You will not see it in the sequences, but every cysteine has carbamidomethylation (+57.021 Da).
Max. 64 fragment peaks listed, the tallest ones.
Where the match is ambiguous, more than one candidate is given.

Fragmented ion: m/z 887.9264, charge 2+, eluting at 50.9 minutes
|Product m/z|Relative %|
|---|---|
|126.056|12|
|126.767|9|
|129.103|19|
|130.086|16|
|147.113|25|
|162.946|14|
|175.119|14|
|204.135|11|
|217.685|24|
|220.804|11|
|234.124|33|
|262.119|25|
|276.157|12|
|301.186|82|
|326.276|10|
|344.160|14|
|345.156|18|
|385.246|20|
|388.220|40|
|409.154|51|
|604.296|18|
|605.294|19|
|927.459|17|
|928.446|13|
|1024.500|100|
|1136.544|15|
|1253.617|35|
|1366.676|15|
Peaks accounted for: 1024.500 [y(10)+] | 301.186 [y(3)+] | 409.154 [b(3)+] | 388.220 [y(4)+] | 1253.617 [y(12)+] | 234.124 [a(2)+] | 147.113 [y(1)+] | 262.119 [b(2)+] | 129.103 [y(1)-H2O+] | 345.156 [b(3)-CH4SO+] | 604.296 [y(6)+] | 927.459 [y(9)+] | 130.086 [y(1)-NH3+] | 1366.676 [y(13)+] | 204.135 [y(2)+]
Best match: NFM[Oxidation]LTQPHSVSESPGK, probability 0.99
Mods: oxidation on M3 | Elemental formula: C76H119N21O26S | Calculated monoisotopic mass: 1773.8356 Da | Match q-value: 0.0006 | Protein: Immunoglobulin lambda variable 6-57 (IGLV6-57, P01721) | Protein's organism: Homo sapiens | Neutral mass: 1773.838 Da | Peptide ends: one end was not made by the enzyme

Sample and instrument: Organism(s): Homo sapiens. Sample conditions: material: wound fluid; clinical group: fingertip amputation wound; treatment: silicone finger cap. Proteins were subjected to digestion with trypsin. The instrument was Q Exactive HF.